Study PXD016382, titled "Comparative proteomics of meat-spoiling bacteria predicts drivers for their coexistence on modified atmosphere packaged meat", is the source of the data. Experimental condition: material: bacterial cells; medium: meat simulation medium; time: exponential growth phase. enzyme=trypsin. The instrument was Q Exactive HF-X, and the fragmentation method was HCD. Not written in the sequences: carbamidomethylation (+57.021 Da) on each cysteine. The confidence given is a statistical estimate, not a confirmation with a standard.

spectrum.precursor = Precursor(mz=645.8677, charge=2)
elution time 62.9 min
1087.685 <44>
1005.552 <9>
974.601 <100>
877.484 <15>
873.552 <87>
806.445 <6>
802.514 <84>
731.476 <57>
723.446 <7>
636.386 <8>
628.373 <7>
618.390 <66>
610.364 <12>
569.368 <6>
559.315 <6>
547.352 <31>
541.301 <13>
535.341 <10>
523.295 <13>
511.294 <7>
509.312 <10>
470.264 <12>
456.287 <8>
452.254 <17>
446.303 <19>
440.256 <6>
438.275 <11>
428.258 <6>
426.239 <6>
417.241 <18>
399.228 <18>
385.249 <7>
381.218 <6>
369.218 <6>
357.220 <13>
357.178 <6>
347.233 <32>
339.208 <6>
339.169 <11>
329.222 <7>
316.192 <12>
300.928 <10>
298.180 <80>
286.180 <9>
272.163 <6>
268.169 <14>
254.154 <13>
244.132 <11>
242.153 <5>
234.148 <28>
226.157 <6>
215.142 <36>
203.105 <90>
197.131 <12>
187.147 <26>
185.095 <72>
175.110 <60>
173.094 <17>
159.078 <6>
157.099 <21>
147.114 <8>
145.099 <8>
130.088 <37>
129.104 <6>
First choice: TAIQAFEELLR, high
Modified residues: none; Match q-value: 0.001; Observed mass: 1289.721 Da; Residues the ladder does not order: T1-A2, F6-R11
Peak assignments: b(2) 173.094; y(7) 877.484; b(3)-H2O 268.169; y(8) 1005.552; b(3) 286.180; a(2) 145.099; y(6) 806.445
Probably mixed in: TTLTAAIATVLSK, 2+, precursor 645.40. Ions: y(1) 147.114; b(2) 203.105; y(2) 234.148; b(3) 316.192; y(3) 347.233; b(4) 417.241; y(4) 446.303; y(5) 547.352; b(6) 559.315; y(6) 618.390; y(7) 731.476; y(8) 802.514; y(9) 873.552; y(10) 974.601; y(11) 1087.685